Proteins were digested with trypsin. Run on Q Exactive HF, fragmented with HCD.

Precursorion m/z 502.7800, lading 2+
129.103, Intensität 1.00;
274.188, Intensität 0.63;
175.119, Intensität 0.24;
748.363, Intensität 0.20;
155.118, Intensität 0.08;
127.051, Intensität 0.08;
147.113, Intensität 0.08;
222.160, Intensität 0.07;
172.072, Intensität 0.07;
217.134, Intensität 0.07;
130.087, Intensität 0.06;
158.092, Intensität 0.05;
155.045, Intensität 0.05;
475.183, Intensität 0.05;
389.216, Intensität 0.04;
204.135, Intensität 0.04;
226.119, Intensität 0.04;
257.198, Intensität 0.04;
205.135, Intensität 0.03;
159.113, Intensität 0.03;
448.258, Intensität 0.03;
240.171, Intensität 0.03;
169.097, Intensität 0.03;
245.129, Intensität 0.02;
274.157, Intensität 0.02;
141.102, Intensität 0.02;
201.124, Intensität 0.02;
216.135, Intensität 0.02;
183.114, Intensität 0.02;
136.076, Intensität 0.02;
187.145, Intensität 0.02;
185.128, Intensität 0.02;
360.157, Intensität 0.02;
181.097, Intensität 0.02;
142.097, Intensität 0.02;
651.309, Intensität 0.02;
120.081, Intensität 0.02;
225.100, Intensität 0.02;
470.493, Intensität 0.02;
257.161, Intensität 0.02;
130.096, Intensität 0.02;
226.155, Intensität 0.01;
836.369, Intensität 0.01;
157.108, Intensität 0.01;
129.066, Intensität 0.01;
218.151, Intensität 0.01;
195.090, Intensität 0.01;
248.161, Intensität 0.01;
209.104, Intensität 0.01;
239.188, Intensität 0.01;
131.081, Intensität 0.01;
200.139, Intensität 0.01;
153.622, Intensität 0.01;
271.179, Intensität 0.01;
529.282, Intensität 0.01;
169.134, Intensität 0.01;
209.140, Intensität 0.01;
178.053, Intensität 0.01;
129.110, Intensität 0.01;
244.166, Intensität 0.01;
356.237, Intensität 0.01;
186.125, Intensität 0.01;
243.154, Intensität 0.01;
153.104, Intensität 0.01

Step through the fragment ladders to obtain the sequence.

For precursor m/z 502.7800 and charge 2+: neutral mass 1003.545 Da.

Reading the y ions from the C-terminus, with water plus a proton (19.018) as the start:
y1 175.119: +156.101 = R
y2 274.188: +99.069 = V
y3 389.216: +115.028 = D
y5 651.309: +262.093 = a gap that fits D + F, or M + M (order open)
y6 748.363: +97.054 = P
Interval from the last y ion to the full peptide (MH+): 256.19 = a gap consistent with K + K

Sequence with mass gaps: [gap 256.19]P[gap 262.093]DVR.

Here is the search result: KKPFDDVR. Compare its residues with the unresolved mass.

256.19 Da is KK, whose residues add up to 256.190.
262.093 Da is FD, whose residues add up to 262.095.
Its calculated mass is 1003.545 Da, and the precursor gives 1003.545.

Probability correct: 99%
Annotated peaks:
y(2) 274.188
y(1) 175.119
y(6) 748.363
y(1)-NH3 158.092
internal-PFDD 475.183
y(3) 389.216
b(2) 257.198
b(2)-NH3 240.171
internal-PFD 360.157
y(5) 651.309
immonium F 120.081
y(2)-NH3 257.161
y(1)-H2O 157.108
b(2)-H2O 239.188